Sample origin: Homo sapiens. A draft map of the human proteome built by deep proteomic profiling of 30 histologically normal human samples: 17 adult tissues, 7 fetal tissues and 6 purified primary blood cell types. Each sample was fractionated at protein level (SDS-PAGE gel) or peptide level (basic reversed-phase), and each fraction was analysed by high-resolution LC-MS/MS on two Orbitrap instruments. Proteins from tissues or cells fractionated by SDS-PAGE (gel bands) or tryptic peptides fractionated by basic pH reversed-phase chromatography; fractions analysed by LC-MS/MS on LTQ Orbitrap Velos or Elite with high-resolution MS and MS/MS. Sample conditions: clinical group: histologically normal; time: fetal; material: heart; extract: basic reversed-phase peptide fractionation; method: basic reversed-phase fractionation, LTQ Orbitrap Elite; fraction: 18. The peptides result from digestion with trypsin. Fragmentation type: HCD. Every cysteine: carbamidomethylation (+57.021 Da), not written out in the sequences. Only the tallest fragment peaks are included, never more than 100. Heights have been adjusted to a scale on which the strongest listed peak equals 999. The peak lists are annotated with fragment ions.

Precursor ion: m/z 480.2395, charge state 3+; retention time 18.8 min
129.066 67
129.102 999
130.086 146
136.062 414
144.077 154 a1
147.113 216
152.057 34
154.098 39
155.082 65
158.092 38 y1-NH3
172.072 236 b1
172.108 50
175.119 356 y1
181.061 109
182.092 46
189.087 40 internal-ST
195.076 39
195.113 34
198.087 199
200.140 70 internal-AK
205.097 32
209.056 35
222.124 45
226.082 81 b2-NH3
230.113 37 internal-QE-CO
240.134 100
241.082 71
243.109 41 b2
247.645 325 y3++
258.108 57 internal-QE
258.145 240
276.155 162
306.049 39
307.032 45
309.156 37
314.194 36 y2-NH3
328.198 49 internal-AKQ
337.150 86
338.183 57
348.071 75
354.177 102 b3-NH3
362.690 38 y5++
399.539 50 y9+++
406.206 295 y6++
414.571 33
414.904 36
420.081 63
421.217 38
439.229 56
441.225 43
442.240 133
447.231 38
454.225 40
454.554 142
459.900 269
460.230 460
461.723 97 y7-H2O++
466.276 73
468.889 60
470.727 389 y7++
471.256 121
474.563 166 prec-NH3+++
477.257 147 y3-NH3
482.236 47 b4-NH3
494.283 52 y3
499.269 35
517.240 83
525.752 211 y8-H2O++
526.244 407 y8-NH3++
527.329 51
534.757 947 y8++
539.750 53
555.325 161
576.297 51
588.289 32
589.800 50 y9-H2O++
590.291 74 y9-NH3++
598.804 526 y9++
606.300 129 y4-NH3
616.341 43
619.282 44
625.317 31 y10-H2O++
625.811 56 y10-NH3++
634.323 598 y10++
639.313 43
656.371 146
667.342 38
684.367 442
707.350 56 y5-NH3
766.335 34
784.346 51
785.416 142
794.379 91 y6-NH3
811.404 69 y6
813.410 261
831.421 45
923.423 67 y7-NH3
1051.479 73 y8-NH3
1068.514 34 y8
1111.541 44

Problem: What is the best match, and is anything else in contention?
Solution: (+43.01)-QAKQESTEYRR
Confidence: very high, 99%
Other candidates: none found